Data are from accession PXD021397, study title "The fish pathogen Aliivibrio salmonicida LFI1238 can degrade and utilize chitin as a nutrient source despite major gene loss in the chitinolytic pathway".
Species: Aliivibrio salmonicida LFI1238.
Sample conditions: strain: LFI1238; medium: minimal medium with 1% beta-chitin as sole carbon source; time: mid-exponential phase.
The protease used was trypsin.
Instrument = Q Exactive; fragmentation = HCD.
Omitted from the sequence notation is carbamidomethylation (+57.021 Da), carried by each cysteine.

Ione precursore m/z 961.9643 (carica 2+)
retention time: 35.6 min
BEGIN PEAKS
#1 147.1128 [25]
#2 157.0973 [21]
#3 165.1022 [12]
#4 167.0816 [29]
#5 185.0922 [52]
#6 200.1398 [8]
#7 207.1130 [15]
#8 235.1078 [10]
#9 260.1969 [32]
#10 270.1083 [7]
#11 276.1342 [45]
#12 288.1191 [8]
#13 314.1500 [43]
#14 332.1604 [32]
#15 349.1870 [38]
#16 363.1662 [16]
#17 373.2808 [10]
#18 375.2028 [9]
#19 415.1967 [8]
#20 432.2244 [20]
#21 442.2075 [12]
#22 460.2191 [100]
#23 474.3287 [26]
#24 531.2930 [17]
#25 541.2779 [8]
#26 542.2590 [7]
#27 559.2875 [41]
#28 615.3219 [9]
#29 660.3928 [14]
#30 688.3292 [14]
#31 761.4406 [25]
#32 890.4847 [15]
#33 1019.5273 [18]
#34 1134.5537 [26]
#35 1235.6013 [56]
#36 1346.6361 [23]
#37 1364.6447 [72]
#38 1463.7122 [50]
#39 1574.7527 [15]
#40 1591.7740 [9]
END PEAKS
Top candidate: PSFQVETDEETGETILK
ID confidence: 0.99
Modifications: none
Chemical formula: C83H131N19O33
Calculated monoisotopic mass: 1921.9157 Da
Error: -0.8 ppm
Share of listed intensity explained: 92%
Backbone bonds with an ion: 14 of 16
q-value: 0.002
Source protein: Elongation factor G (fusA, B6ENH1)
Protein positions: 432-448
Organism: Aliivibrio salmonicida
Termini: one end was not made by the enzyme
Order not fixed by the main ion series: P1-S2, G12-E13
Assignments: 460.22 b4, 1364.64 y12, 1235.60 y11, 185.09 b2, 1463.71 y13, 276.13 FQ internal, 314.15 b3-H2O, 559.29 b5, 332.16 b3, 260.20 y2, 167.08 b2-H2O, 1134.55 y10, 474.33 y4, 761.44 y7, 147.11 y1, 1346.64 y12-H2O, 157.10 a2, 432.22 a4, 1019.53 y9, 531.29 a5, 363.17 SFQ internal, 890.48 y8, 1574.75 y14-NH3, 207.11 SF-CO internal, 688.33 b6, 660.39 y6, 442.21 b4-H2O, 373.28 y3, 235.11 SF internal, 375.20 FQV internal, 1591.77 y14, 288.12 ETG internal, 541.28 b5-H2O, 270.11 ETG-H2O internal, 542.26 b5-NH3